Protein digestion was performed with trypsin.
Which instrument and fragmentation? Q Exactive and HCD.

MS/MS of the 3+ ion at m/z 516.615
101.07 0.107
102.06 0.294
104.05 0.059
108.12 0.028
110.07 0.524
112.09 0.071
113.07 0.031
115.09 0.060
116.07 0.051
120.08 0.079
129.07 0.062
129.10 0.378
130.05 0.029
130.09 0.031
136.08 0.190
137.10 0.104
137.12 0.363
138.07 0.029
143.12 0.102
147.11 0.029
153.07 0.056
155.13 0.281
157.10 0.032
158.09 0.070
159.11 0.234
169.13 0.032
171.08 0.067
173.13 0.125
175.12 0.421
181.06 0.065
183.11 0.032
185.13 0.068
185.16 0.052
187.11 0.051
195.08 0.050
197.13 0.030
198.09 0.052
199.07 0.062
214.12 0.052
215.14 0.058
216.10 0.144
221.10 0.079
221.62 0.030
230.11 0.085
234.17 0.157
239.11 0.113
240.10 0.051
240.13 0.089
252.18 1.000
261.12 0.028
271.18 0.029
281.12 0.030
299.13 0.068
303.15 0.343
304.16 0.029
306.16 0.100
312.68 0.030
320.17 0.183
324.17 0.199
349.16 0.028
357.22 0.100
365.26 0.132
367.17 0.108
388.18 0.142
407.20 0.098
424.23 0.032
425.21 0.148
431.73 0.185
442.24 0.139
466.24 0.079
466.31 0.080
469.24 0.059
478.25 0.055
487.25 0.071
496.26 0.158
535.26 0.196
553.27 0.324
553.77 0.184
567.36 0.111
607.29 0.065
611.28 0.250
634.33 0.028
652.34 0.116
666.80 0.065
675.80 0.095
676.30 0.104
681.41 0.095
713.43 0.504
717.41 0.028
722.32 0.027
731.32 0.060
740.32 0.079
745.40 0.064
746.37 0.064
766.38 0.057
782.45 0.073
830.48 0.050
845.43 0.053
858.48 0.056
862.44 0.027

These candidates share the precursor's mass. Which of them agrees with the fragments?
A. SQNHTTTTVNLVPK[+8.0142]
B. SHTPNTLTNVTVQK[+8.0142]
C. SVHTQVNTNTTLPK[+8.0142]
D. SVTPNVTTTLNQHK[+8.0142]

The peptide is SVHTQVNTNTTLPK[+8.0142] (C).

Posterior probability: 99%
Fragment assignments: [(101.07, "immonium Q"), (110.07, "immonium H"), (137.12, "y1-H2O"), (155.13, "y1"), (159.11, "a2"), (187.11, "b2"), (234.17, "y2-H2O"), (252.18, "y2"), (306.16, "b3-H2O"), (324.17, "b3"), (349.16, "internal-HTQ-H2O"), (365.26, "y3"), (367.17, "internal-HTQ"), (407.20, "b4-H2O"), (425.21, "b4"), (466.24, "internal-VHTQ"), (466.31, "y4"), (535.26, "b5-H2O"), (553.27, "b5"), (567.36, "y5"), (634.33, "b6-H2O"), (652.34, "b6"), (681.41, "y6"), (766.38, "b7"), (782.45, "y7")]